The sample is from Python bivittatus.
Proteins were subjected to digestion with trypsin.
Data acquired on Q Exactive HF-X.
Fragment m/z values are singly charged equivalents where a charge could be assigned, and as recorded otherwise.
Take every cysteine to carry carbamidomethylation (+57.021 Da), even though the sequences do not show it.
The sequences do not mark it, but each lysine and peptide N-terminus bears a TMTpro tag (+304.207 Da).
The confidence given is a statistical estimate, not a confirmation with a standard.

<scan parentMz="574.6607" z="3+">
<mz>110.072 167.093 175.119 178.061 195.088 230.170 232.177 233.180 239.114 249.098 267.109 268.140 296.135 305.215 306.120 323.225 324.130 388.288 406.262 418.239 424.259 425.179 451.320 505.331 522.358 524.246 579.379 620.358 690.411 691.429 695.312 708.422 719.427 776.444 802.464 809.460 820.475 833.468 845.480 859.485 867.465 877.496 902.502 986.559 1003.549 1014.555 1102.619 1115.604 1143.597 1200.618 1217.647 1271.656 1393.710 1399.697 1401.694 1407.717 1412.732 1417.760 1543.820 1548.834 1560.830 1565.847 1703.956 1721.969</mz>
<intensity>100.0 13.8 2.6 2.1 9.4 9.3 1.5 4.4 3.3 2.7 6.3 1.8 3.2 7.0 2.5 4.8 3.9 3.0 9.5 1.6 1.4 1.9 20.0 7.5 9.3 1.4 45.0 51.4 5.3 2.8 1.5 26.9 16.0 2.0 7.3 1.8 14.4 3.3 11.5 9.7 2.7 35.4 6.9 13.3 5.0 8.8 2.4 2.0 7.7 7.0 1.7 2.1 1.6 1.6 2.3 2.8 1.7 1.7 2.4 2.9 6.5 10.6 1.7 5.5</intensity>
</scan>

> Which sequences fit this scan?
TVDVTGHEGAK
Confidence: high
Alternative assignments: none in contention

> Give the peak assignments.
y1 at 451.320, y2 at 522.358, y3 at 579.379, y4 at 708.422, y5 at 845.480, y6 at 902.502, y7 at 1003.549, y8 at 1102.619, y9 at 1217.647, b1 at 406.262, b2 at 505.331, b3 at 620.358, b4 at 719.427, b5 at 820.475, b6 at 877.496, b7 at 1014.555, b8 at 1143.597, b9 at 1200.618, b10 at 1271.656, y4-H2O at 690.411, b5-H2O at 802.464, b6-H2O at 859.485, a4 at 691.429, a7 at 986.559, a8 at 1115.604, precursor at 1721.969, internal GH-CO at 167.093, internal GH at 195.088, internal HE-CO at 239.114, internal HE-H2O at 249.098, internal HE at 267.109, internal TGH at 296.135, internal GHE-H2O at 306.120, internal GHE at 324.130, internal TGHE at 425.179, H immonium at 110.072, tag ion at 305.215

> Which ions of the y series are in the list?
y1, y2, y3, y4, y5, y6, y7, y8 and y9.

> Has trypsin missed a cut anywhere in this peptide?
No, none.

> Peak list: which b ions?
b1, b2, b3, b4, b5, b6, b7, b8, b9 and b10.